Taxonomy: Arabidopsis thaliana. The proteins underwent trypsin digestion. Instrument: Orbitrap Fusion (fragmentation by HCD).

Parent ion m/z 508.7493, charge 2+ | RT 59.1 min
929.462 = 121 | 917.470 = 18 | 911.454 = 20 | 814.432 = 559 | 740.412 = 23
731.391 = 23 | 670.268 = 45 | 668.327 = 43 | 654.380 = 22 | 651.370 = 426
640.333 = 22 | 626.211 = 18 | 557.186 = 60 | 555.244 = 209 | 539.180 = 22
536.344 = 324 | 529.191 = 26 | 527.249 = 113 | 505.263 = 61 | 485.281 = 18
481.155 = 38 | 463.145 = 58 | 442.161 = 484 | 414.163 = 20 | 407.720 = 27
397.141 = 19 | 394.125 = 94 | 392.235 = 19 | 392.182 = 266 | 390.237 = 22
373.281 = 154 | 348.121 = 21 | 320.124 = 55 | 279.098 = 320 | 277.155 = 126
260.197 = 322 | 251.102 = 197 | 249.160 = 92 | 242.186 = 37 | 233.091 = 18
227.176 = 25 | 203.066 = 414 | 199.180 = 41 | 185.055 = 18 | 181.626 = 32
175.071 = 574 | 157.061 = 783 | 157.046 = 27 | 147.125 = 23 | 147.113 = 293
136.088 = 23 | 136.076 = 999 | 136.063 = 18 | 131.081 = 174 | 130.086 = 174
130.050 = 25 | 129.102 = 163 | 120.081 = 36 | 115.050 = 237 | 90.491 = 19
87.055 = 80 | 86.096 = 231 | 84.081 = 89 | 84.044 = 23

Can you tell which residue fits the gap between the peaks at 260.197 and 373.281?
Gap: 113.084 | Match: leucine or isoleucine (L/I) | Residue mass: 113.084

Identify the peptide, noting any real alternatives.
1) SDYDYLIK	99%

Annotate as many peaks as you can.
84.081 is imm. K-NH3, 86.096 is imm. L/I, 129.102 is y(1)-H2O, 130.086 is y(1)-NH3, 136.076 is imm. Y, 147.113 is y(1), 175.071 is a(2), 185.055 is b(2)-H2O, 199.180 is int(LI-CO), 203.066 is b(2), 227.176 is int(LI), 242.186 is y(2)-H2O, 249.160 is int(YL-CO), 251.102 is int(DY-CO), 260.197 is y(2), 277.155 is int(YL), 279.098 is int(DY), 348.121 is b(3)-H2O, 373.281 is y(3), 390.237 is int(YLI), 392.182 is int(DYL), 394.125 is int(DYD), 407.720 is y(6) 2+, 442.161 is int(YDY), 463.145 is b(4)-H2O, 481.155 is b(4), 505.263 is int(DYLI), 536.344 is y(4), 555.244 is int(YDYL), 557.186 is int(DYDY), 626.211 is b(5)-H2O, 651.370 is y(5), 814.432 is y(6), 911.454 is y(7)-H2O, 929.462 is y(7)

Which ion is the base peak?
m/z 136.076 corresponds to imm. Y, i.e. the immonium ion of tyrosine.

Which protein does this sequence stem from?
Ras-related protein RABE1d (RABE1D, Q9LZD4), residues 10 to 17; it is shared, with other genes numbering 1.

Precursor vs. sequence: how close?
The m/z calculates to 508.7504, so the error is -2.1 ppm.